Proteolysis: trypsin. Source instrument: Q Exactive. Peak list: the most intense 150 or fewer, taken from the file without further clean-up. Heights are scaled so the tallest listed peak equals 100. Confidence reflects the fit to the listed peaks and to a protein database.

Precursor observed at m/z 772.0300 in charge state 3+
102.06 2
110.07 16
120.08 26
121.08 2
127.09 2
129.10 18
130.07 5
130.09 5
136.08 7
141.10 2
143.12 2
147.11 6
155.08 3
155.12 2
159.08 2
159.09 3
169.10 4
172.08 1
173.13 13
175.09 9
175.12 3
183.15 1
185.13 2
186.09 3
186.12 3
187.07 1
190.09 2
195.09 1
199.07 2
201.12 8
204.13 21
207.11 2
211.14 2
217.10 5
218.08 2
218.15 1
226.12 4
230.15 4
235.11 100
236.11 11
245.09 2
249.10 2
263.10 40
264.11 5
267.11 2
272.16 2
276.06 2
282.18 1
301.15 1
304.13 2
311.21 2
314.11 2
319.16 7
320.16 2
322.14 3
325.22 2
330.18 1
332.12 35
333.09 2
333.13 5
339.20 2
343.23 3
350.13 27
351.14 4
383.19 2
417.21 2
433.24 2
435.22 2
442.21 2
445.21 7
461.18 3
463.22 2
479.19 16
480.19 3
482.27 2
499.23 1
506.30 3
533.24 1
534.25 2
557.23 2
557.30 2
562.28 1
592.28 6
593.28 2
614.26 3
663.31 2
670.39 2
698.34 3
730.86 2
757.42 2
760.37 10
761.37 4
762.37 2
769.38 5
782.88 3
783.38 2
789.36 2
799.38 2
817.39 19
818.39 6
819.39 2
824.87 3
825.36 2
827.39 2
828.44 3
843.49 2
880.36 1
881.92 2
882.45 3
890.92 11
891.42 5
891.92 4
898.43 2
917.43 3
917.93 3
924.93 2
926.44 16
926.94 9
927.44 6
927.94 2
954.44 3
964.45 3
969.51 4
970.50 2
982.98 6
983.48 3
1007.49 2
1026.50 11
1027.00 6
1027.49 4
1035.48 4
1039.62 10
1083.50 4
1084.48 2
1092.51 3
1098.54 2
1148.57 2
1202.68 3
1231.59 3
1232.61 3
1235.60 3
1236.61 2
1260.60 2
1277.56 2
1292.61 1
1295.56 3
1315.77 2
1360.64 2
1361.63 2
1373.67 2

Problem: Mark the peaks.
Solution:
imm. E 102.06
imm. H 110.07
imm. F 120.08
imm. F iso1 121.08
internal GP-CO 127.09
y1-H2O 129.10
y1-NH3 130.09
internal PA-CO 141.10
y1 147.11
internal GP 155.08
internal AS 159.08
internal PA 169.10
internal SL-CO 173.13
internal LA 185.13
y2-H2O 186.12
internal HG 195.09
internal SL 201.12
y2 204.13
internal GPA 226.12
a2 235.11
a2 iso1 236.11
b2-H2O 245.09
internal EH-H2O 249.10
b2 263.10
b2 iso1 264.11
internal EH 267.11
internal SLA 272.16
internal C[+57.0215]D 276.06
internal PAL 282.18
y3-H2O 301.15
y3 319.16
y3 iso1 320.16
a3 322.14
b3-H2O 332.12
internal C[+57.0215]DG 333.09
b3-H2O iso1 333.13
internal GPAL 339.20
b3 350.13
b3 iso1 351.14
a4 435.22
internal PALC[+57.0215] 442.21
b4-H2O 445.21
y4-H2O 461.18
b4 463.22
y4 479.19
y4 iso1 480.19
internal LRPD 482.27
y10-H2O²⁺ 533.24
b5 534.25
y5 592.28
y5 iso1 593.28
internal PALC[+57.0215]DG 614.26
y6 663.31
y7 760.37
y7 iso1 761.37
y7 iso2 762.37
y14²⁺ 782.88
y14²⁺ iso1 783.38
y8-H2O 799.38
y8 817.39
y8 iso1 818.39
y8 iso2 819.39
y16-H2O²⁺ 881.92
y16²⁺ 890.92
y16²⁺ iso1 891.42
y16²⁺ iso2 891.92
y17-H2O²⁺ 917.43
y17-H2O²⁺ iso1 917.93
y17²⁺ 926.44
y17²⁺ iso1 926.94
y17²⁺ iso2 927.44
y17²⁺ iso3 927.94
y9 954.44
y18²⁺ 982.98
y18²⁺ iso1 983.48
y19²⁺ 1026.50
y19²⁺ iso1 1027.00
y19²⁺ iso2 1027.49
y10 1083.50
b20²⁺ 1084.48
b11 1231.59
y12-H2O 1277.56
y12 1295.56
b12 1360.64

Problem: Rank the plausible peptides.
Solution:
  DFSLASELRPDEHGPALC[+57.0215]DGK - 99%

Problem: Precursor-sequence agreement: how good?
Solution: Calc. m/z 772.0305, error -0.6 ppm.